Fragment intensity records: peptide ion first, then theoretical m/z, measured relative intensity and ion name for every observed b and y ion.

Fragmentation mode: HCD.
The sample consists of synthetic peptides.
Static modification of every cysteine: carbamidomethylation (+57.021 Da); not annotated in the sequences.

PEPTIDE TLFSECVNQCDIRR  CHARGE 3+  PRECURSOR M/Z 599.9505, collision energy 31
175.119 20 y1
215.139 120 b2
444.304 30 y3
481.235 20 y7++
530.769 20 y8++
610.785 80 y9++
675.306 90 y10++
718.822 380 y11++
792.356 999 y12++
848.898 30 y13++

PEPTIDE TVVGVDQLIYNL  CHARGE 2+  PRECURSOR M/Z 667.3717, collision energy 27
132.102 210 y1
201.123 849 b2
246.145 979 y2
300.192 210 b3
357.213 170 b4
409.208 669 y3
456.282 180 b5
522.292 100 y4
571.309 80 b6
635.376 60 y5
699.367 320 b7
812.451 999 b8
925.535 709 b9
1034.552 60 y9
1088.599 140 b10
1133.620 130 y10
1202.642 70 b11

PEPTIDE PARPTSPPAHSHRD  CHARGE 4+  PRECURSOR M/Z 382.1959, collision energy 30
214.106 50 y3++
257.622 80 y4++
262.153 60 b5++
290.146 90 y2
305.669 310 b6++
325.198 60 b3
326.152 360 y5++
354.195 480 b7++
401.195 120 y11+++
402.722 220 b8++
410.196 280 y7++
427.205 240 y3
438.240 100 b9++
453.229 70 y12+++
458.723 450 y8++
476.908 689 y13+++
514.237 999 y4
523.299 70 b5
610.331 290 b6
651.296 230 y5
722.333 160 y6
819.386 220 y7
875.473 50 b9